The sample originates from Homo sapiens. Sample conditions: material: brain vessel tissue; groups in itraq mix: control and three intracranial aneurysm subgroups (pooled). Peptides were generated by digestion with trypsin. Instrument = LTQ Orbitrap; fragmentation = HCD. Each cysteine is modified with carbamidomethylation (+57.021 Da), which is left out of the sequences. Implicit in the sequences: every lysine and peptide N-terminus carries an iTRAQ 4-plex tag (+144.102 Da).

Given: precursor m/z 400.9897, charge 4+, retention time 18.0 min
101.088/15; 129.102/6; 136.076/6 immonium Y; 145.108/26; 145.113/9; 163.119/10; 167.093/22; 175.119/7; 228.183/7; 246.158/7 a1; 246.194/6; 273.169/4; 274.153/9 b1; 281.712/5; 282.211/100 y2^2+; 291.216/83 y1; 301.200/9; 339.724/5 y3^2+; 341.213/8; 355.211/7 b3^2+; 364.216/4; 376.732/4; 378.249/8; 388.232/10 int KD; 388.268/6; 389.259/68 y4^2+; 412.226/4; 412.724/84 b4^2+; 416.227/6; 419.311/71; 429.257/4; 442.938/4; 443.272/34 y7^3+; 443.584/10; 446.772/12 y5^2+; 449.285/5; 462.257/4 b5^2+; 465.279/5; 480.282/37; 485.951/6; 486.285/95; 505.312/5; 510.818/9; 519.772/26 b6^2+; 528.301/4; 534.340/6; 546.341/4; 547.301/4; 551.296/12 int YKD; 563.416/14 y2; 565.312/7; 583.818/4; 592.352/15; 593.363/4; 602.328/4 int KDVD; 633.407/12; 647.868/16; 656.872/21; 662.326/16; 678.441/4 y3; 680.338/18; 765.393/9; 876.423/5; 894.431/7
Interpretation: EYKDVDKK
P(correct): 99%
Other possibilities: none in contention
Formula: C61[13C]12H121N15[15N]4O20 | Explained intensity: 46% | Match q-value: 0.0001 | Source protein: Adenylyl cyclase-associated protein 1 (CAP1, Q01518) | Location: 171-178 | Taxon: Homo sapiens